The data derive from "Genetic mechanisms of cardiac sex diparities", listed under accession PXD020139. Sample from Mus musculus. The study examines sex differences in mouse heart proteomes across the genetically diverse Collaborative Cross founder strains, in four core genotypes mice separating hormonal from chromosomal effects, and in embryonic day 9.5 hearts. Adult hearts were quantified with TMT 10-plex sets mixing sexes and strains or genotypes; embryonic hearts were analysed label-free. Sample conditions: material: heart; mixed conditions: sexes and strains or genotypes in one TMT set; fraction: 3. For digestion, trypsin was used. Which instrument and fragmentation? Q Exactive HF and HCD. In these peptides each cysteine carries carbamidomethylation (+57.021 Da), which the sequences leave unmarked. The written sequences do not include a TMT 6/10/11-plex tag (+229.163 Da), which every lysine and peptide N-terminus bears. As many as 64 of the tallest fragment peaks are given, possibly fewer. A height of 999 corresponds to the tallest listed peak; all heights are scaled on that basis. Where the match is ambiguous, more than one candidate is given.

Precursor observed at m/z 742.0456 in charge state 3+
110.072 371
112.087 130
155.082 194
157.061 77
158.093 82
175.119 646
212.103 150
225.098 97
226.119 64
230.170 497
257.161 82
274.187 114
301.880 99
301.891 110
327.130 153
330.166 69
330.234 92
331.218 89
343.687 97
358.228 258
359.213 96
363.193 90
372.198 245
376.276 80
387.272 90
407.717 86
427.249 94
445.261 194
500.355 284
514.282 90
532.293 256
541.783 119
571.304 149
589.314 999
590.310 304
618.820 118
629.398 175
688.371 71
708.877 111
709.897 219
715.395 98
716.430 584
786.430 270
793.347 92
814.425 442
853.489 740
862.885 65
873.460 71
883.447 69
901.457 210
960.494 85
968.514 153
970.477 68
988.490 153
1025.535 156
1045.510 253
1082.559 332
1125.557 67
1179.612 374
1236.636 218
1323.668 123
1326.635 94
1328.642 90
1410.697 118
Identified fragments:
  589.314 b4
  853.489 y7
  175.119 y1
  716.430 y6
  230.170 intact tag
  814.425 b7
  1179.612 y11
  110.072 imm. H
  1082.559 y10
  590.310 y11++
  500.355 y4
  786.430 a7
  358.228 b1
  532.293 b3
  1045.510 b10
  1236.636 y12
  901.457 b8
  445.261 b2
  155.082 internal-GP
  629.398 y5
  1025.535 y9
  327.130 internal-PGGD
  988.490 b9
  968.514 y8
  212.103 internal-GPG
  571.304 b4-H2O
  112.087 imm. R-NH3
  1323.668 y13
  541.783 y10++
  1410.697 y14
  618.820 y12++
  274.187 y2
  225.098 internal-HS
  427.249 y7++
  330.234 a1
  387.272 y3
  514.282 b3-H2O
  960.494 a9
  158.093 y1-NH3
  257.161 y2-NH3
  873.460 a8
  330.166 internal-SEL
  883.447 b8-H2O
  970.477 b9-H2O
  862.885 b17++
  226.119 internal-PGA
Proposed peptides:
- QSSGPGASSGPGGDHSELIVR (confident, 99%)
Formula: C89[13C]4H151N28[15N]O34 | Calculated monoisotopic mass: 2223.1083 Da | Cleavages seen: 18 of 20 | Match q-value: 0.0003 | Organism: Mus musculus | Measured neutral mass: 2223.115 Da